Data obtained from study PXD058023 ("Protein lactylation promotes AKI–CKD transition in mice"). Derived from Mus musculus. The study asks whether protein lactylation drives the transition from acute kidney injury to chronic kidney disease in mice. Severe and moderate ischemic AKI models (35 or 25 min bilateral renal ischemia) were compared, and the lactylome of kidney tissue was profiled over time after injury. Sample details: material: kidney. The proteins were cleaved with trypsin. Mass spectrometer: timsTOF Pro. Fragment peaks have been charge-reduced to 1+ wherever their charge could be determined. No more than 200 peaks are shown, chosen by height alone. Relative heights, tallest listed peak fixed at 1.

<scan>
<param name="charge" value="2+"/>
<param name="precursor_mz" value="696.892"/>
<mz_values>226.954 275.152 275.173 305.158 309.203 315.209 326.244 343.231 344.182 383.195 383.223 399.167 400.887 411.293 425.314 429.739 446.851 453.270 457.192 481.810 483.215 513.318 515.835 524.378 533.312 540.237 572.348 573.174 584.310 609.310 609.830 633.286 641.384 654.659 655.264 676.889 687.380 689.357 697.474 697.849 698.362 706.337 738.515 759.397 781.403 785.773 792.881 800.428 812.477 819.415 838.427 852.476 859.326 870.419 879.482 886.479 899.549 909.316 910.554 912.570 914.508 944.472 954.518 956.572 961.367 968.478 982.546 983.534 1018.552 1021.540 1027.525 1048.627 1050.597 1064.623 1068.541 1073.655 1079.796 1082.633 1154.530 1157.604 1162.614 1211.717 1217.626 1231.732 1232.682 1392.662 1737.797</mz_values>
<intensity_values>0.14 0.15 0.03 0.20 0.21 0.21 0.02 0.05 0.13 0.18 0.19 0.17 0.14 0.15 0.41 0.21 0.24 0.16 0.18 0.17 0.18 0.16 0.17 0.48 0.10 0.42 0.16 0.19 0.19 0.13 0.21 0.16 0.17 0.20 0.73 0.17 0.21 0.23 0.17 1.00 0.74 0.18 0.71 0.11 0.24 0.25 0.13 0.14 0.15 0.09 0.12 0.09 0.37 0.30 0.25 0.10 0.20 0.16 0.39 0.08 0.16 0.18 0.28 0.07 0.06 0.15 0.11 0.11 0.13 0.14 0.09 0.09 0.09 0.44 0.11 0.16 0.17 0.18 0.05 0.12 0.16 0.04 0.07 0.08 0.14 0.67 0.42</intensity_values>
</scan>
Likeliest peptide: VIIVVK[+86.0368]DGPGFY (0.90)
PTMs: hydroxyisobutyrylation on K6; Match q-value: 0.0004; Taxon: Mus musculus; Neutral mass: 1391.769 Da; Specificity: one end was not made by the enzyme
Peak annotations:
  483.215 y4
  540.237 y5
  655.264 y6
  968.478 y8
  326.244 b3
  425.314 b4
  524.378 b5
  738.515 b6
  910.554 b8
  1064.623 b10
  1211.717 b11
  1162.614 y10-H2O